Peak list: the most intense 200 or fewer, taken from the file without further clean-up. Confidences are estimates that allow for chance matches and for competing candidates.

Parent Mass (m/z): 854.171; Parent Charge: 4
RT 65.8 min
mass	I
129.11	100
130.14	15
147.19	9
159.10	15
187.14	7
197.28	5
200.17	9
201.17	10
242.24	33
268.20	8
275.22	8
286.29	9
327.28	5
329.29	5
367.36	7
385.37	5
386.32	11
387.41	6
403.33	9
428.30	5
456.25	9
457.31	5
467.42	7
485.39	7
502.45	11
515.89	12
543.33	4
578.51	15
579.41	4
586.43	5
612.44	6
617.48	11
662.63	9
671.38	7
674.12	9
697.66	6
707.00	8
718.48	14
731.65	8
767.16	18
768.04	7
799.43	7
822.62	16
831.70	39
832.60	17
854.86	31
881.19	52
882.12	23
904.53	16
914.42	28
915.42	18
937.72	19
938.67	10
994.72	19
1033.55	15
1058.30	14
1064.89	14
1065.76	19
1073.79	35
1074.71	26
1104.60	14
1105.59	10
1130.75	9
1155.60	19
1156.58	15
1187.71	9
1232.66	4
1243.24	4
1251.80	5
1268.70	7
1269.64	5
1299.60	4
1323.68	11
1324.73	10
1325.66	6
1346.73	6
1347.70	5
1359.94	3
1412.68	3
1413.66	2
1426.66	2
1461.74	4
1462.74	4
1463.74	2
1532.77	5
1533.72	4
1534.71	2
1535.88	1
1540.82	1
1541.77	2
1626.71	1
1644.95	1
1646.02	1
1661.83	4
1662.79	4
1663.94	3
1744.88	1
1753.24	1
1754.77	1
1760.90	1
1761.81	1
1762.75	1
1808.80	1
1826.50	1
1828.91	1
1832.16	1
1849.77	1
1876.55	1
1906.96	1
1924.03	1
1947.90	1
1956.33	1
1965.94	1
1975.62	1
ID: LKPGDWSQQDIGTNLVEADNQAEWTDVQKK
How sure: high
Modified residues: none
Chemical formula: C148H229N41O52
Calculated monoisotopic mass: 3412.6535 Da
Intensity explained: 56%
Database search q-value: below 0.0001
Order taken from the database: L1-K2, P3-Q8, G12-T13
Assignments: 129.11 y(1)-H2O, 881.19 y(15)++, 831.70 y(14)++, 1073.79 y(19)++, 242.24 b(2), 937.72 y(16)++, 994.72 y(17)++, 1155.60 b(10) or b(21)++, 767.16 y(13)++, 904.53 y(7), 159.10 Imm-W, 578.51 b(10)++, 1033.55 y(8), 1104.60 y(9), 1058.30 y(28)+++, 718.48 y(6), 617.48 y(5), 502.45 y(4), 386.32 y(3)-NH3, 1105.59 y(9) 13C, 674.12 y(11)++, 1187.71 y(21)++, 403.33 y(3), 147.19 y(1), 275.22 y(2), 485.39 y(4)-NH3, 1268.70 b(11), 1346.73 y(11), 385.37 y(3)-H2O, 1251.80 y(22)++, 1532.77 y(13), 1347.70 y(11) 13C, 1269.64 b(11) 13C, 1533.72 y(13) 13C, 1232.66 y(10), 1461.74 y(12), 1661.83 y(14), 1462.74 y(12) 13C, 1662.79 y(14) 13C, 1426.66 b(13), 1541.77 b(14) 13C, 1540.82 b(14), 1760.90 y(15), 1761.81 y(15) 13C

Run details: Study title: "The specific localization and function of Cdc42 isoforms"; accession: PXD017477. Sample source (organism): Homo sapiens. Conditions of this sample: strain: HEK; material: cell lysate; extract: GFP-Trap immunoprecipitation, on-bead trypsin/LysC digest; time: 2 days after transfection. Digestion protease: trypsin. Run on Orbitrap Fusion, fragmented with HCD. Fragments were measured at unit resolution, so match them within 0.5 m/z.